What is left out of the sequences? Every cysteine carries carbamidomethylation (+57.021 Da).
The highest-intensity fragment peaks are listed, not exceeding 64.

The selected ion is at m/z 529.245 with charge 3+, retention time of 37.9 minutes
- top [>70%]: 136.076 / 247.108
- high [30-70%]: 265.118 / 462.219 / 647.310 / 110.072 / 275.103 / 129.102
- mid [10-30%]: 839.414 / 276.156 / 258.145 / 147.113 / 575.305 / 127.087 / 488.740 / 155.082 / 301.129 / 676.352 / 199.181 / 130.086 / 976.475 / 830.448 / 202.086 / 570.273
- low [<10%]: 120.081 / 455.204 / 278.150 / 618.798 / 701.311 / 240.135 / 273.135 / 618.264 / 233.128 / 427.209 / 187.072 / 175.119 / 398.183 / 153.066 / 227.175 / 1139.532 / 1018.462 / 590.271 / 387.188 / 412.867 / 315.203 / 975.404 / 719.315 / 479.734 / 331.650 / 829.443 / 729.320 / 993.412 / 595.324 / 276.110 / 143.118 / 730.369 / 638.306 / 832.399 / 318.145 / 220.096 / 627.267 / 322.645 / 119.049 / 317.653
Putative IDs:
- EYGPYHYTLGEEK	99%
Formula: C73H100N16O24 | Calculated mass: 1584.7096 Da | Intensity explained: 70% | Cleavages seen: 10 of 12 | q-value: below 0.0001 | From protein: FAS1-like dehydratase domain-containing protein (MXAN_3018, Q1D7Z6) | Taxon: Myxococcus xanthus | Order not shown by the fragments: E1-Y2, G10-E11
Fragment annotation:
110.072	imm H
127.087	int GP-CO
129.102	y1-H2O
130.086	y1-NH3
136.076	imm Y
147.113	y1
155.082	int GP
187.072	int GE
258.145	y2-H2O
265.118	a2
273.135	int YH-CO
275.103	b2-H2O
276.156	y2
301.129	int YH
318.145	int YGP
387.188	y3-H2O
398.183	int PYH
412.867	y10+++
455.204	int GPYH
462.219	y4
479.734	y8-H2O++
488.740	y8++
570.273	y9++
575.305	y5
618.798	y10++
638.306	y11-H2O++
647.310	y11++
676.352	y6
839.414	y7
976.475	y8
993.412	b8-H2O
1139.532	y9

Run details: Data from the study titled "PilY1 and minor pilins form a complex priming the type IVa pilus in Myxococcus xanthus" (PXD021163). The sample comes from Myxococcus xanthus DK 1622. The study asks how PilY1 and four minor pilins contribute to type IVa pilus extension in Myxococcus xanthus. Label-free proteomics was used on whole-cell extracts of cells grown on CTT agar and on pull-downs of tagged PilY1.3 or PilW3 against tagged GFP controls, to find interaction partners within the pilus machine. Experimental condition: strain: DK1622 derivative. The digesting enzyme was trypsin. Acquisition instrument: Q Exactive.